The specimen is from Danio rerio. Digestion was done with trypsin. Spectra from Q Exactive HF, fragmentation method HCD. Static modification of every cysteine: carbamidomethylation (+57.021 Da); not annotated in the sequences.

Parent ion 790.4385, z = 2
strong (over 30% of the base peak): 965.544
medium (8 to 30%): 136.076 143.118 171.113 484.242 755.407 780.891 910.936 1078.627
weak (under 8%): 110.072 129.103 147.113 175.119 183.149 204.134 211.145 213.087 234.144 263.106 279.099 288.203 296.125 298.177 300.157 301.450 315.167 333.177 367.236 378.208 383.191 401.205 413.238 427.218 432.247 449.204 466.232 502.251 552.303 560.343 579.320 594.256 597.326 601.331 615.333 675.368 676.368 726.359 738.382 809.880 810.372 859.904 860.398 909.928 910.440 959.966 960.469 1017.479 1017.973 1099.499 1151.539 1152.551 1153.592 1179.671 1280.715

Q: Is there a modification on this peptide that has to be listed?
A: No, nothing to report.

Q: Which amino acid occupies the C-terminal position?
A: R, arginine.

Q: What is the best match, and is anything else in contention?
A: GIETTLPLPPSGELR
Confidence: 0.99

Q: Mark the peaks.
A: 143.118 a2+; 171.113 b2+; 175.119 y1+; 183.149 int. LP-CO; 211.145 int. LP; 288.203 y2+; 300.157 b3+; 378.208 y7++; 383.191 b4-H2O+; 401.205 b4+; 413.238 int. TTLP; 484.242 b5-H2O+; 502.251 b5+; 597.326 b6-H2O+; 615.333 b6+; 738.382 y7-NH3+; 755.407 y7+; 965.544 y9+; 1078.627 y10+; 1179.671 y11+; 1280.715 y12+
Likely interfering peptide: GLYDVTVGCHLSCLDDKVEGK (3+, m/z 789.04): 147.113 y1+; 204.134 y2+; 333.177 y3+; 432.247 y4+; 449.204 b4+; 560.343 y5+; 675.368 y6+